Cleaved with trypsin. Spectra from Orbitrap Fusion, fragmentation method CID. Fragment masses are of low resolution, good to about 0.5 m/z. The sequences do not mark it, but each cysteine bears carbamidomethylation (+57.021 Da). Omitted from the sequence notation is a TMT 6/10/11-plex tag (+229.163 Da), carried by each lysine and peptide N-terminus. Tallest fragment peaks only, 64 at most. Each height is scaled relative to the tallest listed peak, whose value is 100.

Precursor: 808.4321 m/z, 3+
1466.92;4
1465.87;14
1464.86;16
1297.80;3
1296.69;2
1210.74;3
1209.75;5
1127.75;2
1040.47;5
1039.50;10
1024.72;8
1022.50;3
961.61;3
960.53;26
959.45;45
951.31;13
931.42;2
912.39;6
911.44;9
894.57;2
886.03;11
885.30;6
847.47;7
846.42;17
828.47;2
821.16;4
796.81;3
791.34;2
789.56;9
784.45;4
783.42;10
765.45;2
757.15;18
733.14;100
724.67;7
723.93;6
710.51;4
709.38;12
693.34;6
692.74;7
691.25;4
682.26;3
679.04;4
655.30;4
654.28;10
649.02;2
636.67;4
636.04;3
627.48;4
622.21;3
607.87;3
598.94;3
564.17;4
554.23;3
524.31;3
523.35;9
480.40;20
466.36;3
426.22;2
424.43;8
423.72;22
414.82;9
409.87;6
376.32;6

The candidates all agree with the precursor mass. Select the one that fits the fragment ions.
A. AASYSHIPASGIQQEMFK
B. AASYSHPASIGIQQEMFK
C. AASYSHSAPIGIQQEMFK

A
Matched b and y ions by option: 28 for A, 20 for B and 21 for C.

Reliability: near certain, 99%
Fragment assignments: y11^2+ 733.14, b7 959.45, b7 isotope 960.53, b6^2+ 423.72, b7^2+ 480.40, b13^2+ 757.15, b6 846.42, y11 1464.86, y11 isotope 1465.87, b16^2+ 951.31, b5 709.38, y3 654.28, y4 783.42, y6 1039.50, y12^2+ 789.56, y5 911.44, y2 523.35, b6-H2O^2+ 414.82, b17^2+ 1024.72, b6 isotope 847.47, y1 376.32, y5 isotope 912.39, y6 isotope 1040.47, y8 1209.75, b5 isotope 710.51, b14^2+ 821.16, y4 isotope 784.45, y3 isotope 655.30, y8 isotope 1210.74, b10^2+ 607.87, y2 isotope 524.31, b4 622.21, y6-NH3 1022.50, y9 1296.69, y9^2+ 649.02, b6-H2O 828.47, y4-H2O 765.45, b9 1127.75